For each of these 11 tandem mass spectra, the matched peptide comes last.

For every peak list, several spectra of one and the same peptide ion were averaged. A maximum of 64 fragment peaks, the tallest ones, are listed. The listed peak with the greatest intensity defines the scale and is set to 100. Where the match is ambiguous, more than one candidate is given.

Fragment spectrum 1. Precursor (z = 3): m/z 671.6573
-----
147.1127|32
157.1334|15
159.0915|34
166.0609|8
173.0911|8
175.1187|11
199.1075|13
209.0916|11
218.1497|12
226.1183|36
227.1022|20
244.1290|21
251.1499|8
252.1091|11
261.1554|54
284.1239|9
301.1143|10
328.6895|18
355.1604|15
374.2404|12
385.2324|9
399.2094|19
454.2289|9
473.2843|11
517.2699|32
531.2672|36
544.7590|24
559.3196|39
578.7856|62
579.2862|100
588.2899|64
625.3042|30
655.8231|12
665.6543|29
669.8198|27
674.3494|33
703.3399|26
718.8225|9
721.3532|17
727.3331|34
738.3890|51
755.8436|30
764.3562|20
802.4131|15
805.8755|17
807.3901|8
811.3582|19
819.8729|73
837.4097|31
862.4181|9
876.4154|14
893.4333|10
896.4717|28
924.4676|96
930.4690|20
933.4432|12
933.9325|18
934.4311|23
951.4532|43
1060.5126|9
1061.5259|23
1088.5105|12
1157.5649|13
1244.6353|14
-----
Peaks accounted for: 147.1127 y1, 261.1554 y2, 374.2404 y3, 559.3196 y5, 674.3494 y6, 837.4097 y7, 399.2094 b3, 625.3042 b5, 738.3890 b6, 924.4676 b7, 1061.5259 b8, 531.2672 b8++, 933.9325 b15++, 244.1290 y2-NH3, 454.2289 b7-NH3++, 718.8225 b11-H2O++, 811.3582 b13-H2O++, 896.4717 a7, 665.6543 prec-H2O+++, 301.1143 int N(+0.98)GQ, 159.0915 imm(W), 934.4311 b15++ M+1
Leading candidate: NQRPELWHN(+0.98)YN(+0.98)GQINK - strong
Calculated monoisotopic mass: 2011.9500 Da
Share of listed intensity explained: 41%
Protein's organism: Escherichia coli

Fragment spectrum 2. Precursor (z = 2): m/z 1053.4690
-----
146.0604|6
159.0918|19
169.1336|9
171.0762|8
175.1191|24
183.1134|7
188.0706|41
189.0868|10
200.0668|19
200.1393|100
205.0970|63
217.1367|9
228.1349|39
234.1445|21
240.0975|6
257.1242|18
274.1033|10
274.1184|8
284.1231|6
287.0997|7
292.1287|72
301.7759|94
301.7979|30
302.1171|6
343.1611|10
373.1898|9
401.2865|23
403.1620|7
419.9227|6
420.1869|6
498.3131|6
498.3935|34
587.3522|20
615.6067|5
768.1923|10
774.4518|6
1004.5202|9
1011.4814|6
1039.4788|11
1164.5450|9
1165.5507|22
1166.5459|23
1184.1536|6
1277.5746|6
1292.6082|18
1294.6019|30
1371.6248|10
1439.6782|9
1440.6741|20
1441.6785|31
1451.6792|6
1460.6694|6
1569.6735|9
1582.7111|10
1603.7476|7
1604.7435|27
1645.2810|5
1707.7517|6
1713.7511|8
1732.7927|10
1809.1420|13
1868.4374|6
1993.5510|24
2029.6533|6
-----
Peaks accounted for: 205.0970 y1, 292.1287 y2, 228.1349 b2, 343.1611 b3, 1039.4788 b9, 1451.6792 b13, 1582.7111 b14, 1713.7511 b15, 274.1184 y2-H2O, 200.1393 a2, 1011.4814 a9, 159.0918 imm(W)
Leading candidate: NIDGPYELHPDVTMMTSW - strong
Calculated monoisotopic mass: 2104.9234 Da
Share of listed intensity explained: 31%
Protein's organism: Escherichia coli

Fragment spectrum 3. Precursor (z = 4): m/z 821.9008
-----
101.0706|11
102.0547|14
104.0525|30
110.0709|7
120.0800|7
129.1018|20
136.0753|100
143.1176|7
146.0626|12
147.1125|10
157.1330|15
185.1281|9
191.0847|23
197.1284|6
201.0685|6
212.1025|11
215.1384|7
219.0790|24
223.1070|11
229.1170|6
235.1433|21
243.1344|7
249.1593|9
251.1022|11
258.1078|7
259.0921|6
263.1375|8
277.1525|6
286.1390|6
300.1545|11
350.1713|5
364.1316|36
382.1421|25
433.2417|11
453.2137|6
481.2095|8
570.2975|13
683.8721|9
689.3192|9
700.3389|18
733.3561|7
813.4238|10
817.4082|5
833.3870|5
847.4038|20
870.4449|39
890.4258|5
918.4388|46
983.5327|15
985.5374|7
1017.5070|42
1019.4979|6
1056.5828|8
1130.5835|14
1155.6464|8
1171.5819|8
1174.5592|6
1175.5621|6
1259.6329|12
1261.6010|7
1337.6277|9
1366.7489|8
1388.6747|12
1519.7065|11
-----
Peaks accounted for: 147.1125 y1, 433.2417 y4, 570.2975 y5, 733.3561 y6, 847.4038 y7, 918.4388 y8, 1017.5070 y9, 1130.5835 y10, 1259.6329 y11, 1388.6747 y12, 1519.7065 y13, 219.0790 b2, 382.1421 b3, 481.2095 b4, 129.1018 y1-H2O, 201.0685 b2-H2O, 364.1316 b3-H2O, 1175.5621 b21-NH3++, 191.0847 a2, 453.2137 a4, 215.1384 int EI-CO, 223.1070 int SY-CO, 229.1170 int VE, 235.1433 int YV-CO, 243.1344 int EI, 251.1022 int SY, 259.0921 int EE, 263.1375 int YV, 286.1390 int VEG, 300.1545 int EGL, 350.1713 int SYV, 101.0706 imm(Q), 102.0547 imm(E), 104.0525 imm(M), 110.0709 imm(H), 136.0753 imm(Y)
Leading candidate: MSYVEGLLSSN(+0.98)QKDVLMEEIVANYHANTK - very strong
Calculated monoisotopic mass: 3283.5741 Da
Share of listed intensity explained: 69%
Protein's organism: Escherichia coli

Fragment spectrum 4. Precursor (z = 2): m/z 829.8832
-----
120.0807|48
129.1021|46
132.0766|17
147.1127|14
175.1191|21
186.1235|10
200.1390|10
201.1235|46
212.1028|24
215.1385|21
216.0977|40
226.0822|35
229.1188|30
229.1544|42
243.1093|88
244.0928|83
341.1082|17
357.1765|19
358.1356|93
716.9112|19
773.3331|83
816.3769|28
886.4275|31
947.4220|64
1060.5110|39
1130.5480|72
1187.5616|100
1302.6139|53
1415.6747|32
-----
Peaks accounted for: 175.1191 y1, 1130.5480 y9, 1187.5616 y10, 1415.6747 y12, 244.0928 b2, 886.4275 b8, 226.0822 b2-H2O, 341.1082 b3-H2O, 216.0977 a2, 201.1235 int IS, 229.1188 int DL, 357.1765 int QDL, 120.0807 imm(F)
Leading candidate: N(+0.98)QDLGPFISHEMNR - strong
Calculated monoisotopic mass: 1657.7519 Da
Share of listed intensity explained: 47%
Protein's organism: Escherichia coli

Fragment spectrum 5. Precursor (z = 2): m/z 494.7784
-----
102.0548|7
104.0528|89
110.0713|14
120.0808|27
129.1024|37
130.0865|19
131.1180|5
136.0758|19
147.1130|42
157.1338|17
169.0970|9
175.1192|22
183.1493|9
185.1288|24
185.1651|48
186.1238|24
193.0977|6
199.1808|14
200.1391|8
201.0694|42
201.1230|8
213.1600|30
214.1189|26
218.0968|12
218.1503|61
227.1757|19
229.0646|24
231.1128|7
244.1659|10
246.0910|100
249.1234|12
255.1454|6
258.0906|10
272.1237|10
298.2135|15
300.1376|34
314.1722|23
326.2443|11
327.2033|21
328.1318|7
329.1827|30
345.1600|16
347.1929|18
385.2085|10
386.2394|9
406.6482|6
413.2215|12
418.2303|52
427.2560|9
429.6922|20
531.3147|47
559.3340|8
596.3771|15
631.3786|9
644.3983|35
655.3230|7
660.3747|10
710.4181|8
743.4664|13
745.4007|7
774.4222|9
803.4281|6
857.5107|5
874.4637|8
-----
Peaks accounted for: 147.1130 y1, 218.1503 y2, 347.1929 y3, 418.2303 y4, 531.3147 y5, 644.3983 y6, 743.4664 y7, 857.5107 y8, 246.0910 b2, 345.1600 b3, 129.1024 y1-H2O, 130.0865 y1-NH3, 200.1391 y2-H2O, 201.1230 y2-NH3, 329.1827 y3-H2O, 229.0646 b2-NH3, 328.1318 b3-NH3, 218.0968 a2, 157.1338 int LA-CO, 185.1288 int LA, 185.1651 int VL-CO, 186.1238 int NV-CO, 199.1808 int LL-CO, 213.1600 int VL, 214.1189 int NV, 227.1757 int LL, 272.1237 int AEA, 298.2135 int LLA, 314.1722 int LAE, 326.2443 int VLL, 327.2033 int NVL, 385.2085 int LAEA, 427.2560 int LLAE, 102.0548 imm(E), 104.0528 imm(M)
Leading candidate: MNVLLAEAK - very strong
Calculated monoisotopic mass: 987.5423 Da
Share of listed intensity explained: 72%
Protein's organism: Escherichia coli

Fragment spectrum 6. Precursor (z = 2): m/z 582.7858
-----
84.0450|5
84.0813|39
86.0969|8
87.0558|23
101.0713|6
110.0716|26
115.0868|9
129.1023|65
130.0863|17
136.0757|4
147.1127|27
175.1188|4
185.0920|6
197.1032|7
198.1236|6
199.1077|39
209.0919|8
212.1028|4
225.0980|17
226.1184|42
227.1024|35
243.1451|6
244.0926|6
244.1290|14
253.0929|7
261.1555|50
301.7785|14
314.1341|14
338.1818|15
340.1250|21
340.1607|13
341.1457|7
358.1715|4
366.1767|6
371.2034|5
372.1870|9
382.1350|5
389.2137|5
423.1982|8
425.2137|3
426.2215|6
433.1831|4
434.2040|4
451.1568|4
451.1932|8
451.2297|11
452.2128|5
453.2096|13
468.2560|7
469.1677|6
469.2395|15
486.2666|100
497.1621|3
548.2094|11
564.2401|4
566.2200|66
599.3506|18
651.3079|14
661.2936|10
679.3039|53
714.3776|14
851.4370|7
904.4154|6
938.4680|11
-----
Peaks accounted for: 147.1127 y1, 261.1555 y2, 389.2137 y3, 486.2666 y4, 599.3506 y5, 714.3776 y6, 851.4370 y7, 426.2215 y7++, 938.4680 y8, 227.1024 b2, 314.1341 b3, 451.1932 b4, 566.2200 b5, 679.3039 b6, 904.4154 b8, 129.1023 y1-H2O, 130.0863 y1-NH3, 243.1451 y2-H2O, 244.1290 y2-NH3, 371.2034 y3-H2O, 372.1870 y3-NH3, 468.2560 y4-H2O, 469.2395 y4-NH3, 209.0919 b2-H2O, 433.1831 b4-H2O, 548.2094 b5-H2O, 661.2936 b6-H2O, 199.1077 a2, 423.1982 a4, 651.3079 a6, 197.1032 int SH-CO, 198.1236 int PQ-CO, 225.0980 int SH, 226.1184 int PQ, 253.0929 int HD, 340.1250 int SHD, 340.1607 int PQN, 366.1767 int HDI, 453.2096 int SHDI, 469.1677 int ESHD, 84.0450 imm(E-H2O), 84.0813 imm(K-NH3), 86.0969 imm(L/I), 87.0558 imm(N), 101.0713 imm(Q), 110.0716 imm(H)
Leading candidate: PESHDIPQNK - very strong
Calculated monoisotopic mass: 1163.5571 Da
Share of listed intensity explained: 89%
Protein's organism: Escherichia coli

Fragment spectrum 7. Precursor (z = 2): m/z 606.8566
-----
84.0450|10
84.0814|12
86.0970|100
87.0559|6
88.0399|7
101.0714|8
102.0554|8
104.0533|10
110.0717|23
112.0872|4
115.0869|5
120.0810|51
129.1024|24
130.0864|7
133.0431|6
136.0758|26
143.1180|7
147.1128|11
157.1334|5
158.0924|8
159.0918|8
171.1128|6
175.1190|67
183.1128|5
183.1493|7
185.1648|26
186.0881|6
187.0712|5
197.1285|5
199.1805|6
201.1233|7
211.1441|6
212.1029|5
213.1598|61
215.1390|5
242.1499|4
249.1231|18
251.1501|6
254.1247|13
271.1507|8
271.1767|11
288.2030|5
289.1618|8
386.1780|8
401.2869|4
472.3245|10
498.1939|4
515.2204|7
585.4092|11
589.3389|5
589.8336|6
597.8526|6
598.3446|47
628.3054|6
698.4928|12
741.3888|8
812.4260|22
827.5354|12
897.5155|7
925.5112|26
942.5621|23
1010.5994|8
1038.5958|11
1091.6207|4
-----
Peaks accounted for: 175.1190 y1, 288.2030 y2, 401.2869 y3, 472.3245 y4, 585.4092 y5, 698.4928 y6, 827.5354 y7, 942.5621 y8, 271.1507 b2, 386.1780 b3, 515.2204 b4, 628.3054 b5, 741.3888 b6, 812.4260 b7, 925.5112 b8, 1038.5958 b9, 158.0924 y1-NH3, 271.1767 y2-NH3, 254.1247 b2-NH3, 498.1939 b4-NH3, 87.0559 a1, 897.5155 a8, 1010.5994 a9, 597.8526 prec-H2O++, 598.3446 prec-NH3++, 84.0450 imm(E-H2O), 86.0970 imm(L/I), 88.0399 imm(D), 102.0554 imm(E), 112.0872 imm(R-NH3)
Leading candidate: NRDELLALIR - very strong
Calculated monoisotopic mass: 1211.6986 Da
Share of listed intensity explained: 54%
Protein's organism: Escherichia coli

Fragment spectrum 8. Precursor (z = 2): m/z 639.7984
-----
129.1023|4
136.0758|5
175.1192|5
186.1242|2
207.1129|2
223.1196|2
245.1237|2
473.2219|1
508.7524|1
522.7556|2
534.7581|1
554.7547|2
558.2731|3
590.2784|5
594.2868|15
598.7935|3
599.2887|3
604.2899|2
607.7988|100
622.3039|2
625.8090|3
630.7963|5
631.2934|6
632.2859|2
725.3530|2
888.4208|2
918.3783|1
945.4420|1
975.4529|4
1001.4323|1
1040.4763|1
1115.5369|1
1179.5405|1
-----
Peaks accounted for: 175.1192 y1, 725.3530 y6, 888.4208 y7, 975.4529 y8, 918.3783 b7, 245.1237 y2-NH3, 1040.4763 b9-CH4SO, 607.7988 prec-CH4SO++, 630.7963 prec-H2O++, 136.0758 imm(Y), 631.2934 prec-H2O++ M+1
Leading candidate: M(+15.99)RSYSYNVSR - very strong
Calculated monoisotopic mass: 1277.5823 Da
Share of listed intensity explained: 70%

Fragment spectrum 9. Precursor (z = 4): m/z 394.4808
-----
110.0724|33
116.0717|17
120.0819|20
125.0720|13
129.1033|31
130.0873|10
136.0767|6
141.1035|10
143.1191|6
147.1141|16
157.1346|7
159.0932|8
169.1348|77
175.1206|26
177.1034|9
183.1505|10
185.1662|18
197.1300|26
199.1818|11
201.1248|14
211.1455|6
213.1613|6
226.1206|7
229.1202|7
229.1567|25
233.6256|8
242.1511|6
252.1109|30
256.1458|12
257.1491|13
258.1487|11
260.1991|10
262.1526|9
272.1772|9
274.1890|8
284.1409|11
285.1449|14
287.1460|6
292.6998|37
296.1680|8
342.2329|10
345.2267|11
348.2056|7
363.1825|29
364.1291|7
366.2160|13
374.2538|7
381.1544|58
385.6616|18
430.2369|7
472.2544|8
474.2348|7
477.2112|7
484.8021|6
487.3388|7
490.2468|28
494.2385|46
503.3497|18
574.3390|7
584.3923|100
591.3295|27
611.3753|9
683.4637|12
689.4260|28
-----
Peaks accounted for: 175.1206 y1, 374.2538 y3, 487.3388 y4, 584.3923 y5, 292.6998 y5++, 683.4637 y6, 342.2329 y6++, 484.8021 y9++, 252.1109 b2, 381.1544 b3, 494.2385 b4, 364.1291 b3-NH3, 477.2112 b4-NH3, 110.0724 imm(H)
Leading candidate: NHEIIGDIVPLAKR - very strong
Calculated monoisotopic mass: 1573.8940 Da
Share of listed intensity explained: 35%
Protein's organism: Escherichia coli

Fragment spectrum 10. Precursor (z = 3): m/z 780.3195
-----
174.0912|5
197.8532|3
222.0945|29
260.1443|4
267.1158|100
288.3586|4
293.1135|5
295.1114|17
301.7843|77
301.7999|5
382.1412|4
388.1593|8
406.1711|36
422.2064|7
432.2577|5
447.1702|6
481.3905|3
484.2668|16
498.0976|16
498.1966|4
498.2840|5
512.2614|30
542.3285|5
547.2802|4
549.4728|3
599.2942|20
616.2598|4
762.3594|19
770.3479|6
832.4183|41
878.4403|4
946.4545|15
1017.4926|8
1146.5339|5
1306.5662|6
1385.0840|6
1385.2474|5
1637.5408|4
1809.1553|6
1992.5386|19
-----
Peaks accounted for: 432.2577 y3, 547.2802 y4, 832.4183 y7, 946.4545 y8, 1017.4926 y9, 1146.5339 y10, 1306.5662 y11, 295.1114 b2, 382.1412 b3, 267.1158 a2
Leading candidate: MYSTYEEEC(+57.02)EANPSTDREK - very strong
Calculated monoisotopic mass: 2337.9366 Da
Share of listed intensity explained: 36%
Protein's organism: Escherichia coli

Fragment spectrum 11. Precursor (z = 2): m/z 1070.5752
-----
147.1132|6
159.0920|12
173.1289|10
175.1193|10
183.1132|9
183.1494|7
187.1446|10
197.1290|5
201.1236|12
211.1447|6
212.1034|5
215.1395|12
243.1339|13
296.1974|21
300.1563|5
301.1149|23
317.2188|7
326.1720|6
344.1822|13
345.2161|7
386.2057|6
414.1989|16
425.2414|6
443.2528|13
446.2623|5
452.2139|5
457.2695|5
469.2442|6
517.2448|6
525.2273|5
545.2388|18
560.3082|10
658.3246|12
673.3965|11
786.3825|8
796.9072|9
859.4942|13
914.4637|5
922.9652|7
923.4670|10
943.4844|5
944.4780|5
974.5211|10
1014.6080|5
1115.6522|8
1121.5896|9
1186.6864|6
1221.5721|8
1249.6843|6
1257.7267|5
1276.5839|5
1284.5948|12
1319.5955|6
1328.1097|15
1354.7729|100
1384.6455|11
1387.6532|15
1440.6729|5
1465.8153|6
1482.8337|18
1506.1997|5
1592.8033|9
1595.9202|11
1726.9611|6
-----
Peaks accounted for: 175.1193 y1, 1014.6080 y9, 1115.6522 y10, 1186.6864 y11, 1257.7267 y12, 1354.7729 y13, 1482.8337 y14, 1595.9202 y15, 1726.9611 y16, 301.1149 b3, 414.1989 b4, 545.2388 b5, 658.3246 b6, 786.3825 b7, 1384.6455 b14, 1465.8153 y14-NH3, 1592.8033 b16-H2O, 386.2057 a4, 517.2448 a5, 215.1395 int LE-CO, 243.1339 int LE
Leading candidate: N(+0.98)GQIMLQPAATSNGLLLLER - very strong
Calculated monoisotopic mass: 2139.1358 Da
Share of listed intensity explained: 47%
Protein's organism: Escherichia coli

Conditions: Taxonomy: Escherichia coli. Note that fragmentation was by HCD.